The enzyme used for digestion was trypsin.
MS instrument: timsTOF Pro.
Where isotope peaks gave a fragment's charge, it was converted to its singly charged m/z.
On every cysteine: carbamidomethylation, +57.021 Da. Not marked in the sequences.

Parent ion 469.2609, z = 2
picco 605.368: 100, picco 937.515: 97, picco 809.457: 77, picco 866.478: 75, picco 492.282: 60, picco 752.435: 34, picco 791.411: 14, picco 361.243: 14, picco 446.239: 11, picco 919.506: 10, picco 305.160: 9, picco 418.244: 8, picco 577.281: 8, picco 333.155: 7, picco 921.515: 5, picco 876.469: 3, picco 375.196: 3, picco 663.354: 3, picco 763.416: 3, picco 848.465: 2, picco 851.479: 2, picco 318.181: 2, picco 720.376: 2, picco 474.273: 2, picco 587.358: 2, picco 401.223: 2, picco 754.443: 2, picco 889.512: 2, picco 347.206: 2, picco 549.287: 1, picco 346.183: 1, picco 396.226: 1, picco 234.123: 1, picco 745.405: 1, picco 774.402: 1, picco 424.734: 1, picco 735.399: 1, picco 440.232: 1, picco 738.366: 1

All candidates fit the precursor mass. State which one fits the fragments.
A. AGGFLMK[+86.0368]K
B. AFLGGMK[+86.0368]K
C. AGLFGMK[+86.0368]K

The answer is A.

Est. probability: 90%
Assigned peaks: y2 361.243, y3 492.282, y4 605.368, y5 752.435, y6 809.457, y7 866.478, b4 333.155, b5 446.239, b6 577.281, b7 791.411, y3-H2O 474.273, y4-H2O 587.358, a4 305.160, a5 418.244, a6 549.287, a7 763.416, precursor 937.515, internal-GFL 318.181